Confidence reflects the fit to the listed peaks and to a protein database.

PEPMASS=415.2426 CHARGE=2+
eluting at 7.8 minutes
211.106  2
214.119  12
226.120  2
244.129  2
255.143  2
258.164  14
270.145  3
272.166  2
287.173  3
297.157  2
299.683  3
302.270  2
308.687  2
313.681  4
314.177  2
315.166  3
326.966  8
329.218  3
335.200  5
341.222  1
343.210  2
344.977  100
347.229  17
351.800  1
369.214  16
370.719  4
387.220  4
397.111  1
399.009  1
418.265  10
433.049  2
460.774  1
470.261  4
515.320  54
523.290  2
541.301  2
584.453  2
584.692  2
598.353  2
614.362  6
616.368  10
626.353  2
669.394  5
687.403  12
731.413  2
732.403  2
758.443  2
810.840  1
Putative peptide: AAATPAK(lac)K - moderate; AAATPAKK(lac) - very low
Localization is not certain.
Identified fragments under the best match:
y4+: 515.320
y2+: 347.229
internal PAK(lac): 369.214
y4++: 258.164
y6+: 687.403
b3+: 214.119
y3+: 418.265
y5+: 616.368
y6-H2O+: 669.394
y6-H2O++: 335.200
internal TPAK(lac): 470.261
y7-H2O++: 370.719
y5-H2O++: 299.683
b4+: 315.166
internal ATP: 270.145
y2-H2O+: 329.218
a4+: 287.173
y7+: 758.443
b4-H2O+: 297.157
internal AAT: 244.129
y5++: 308.687
internal AAT-H2O: 226.120
y5-H2O+: 598.353

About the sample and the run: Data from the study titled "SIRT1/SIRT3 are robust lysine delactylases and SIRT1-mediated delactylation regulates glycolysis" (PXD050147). Sampled organism(s): Homo sapiens. Sample details: strain: HepG2; material: cells; health: hepatoblastoma; genotype: SIRT1 knockout; extract: lysine lactylation peptide enrichment (pan anti-Kla). The peptides come from proteins digested with trypsin. Acquisition details: instrument Q Exactive HF, fragmentation HCD.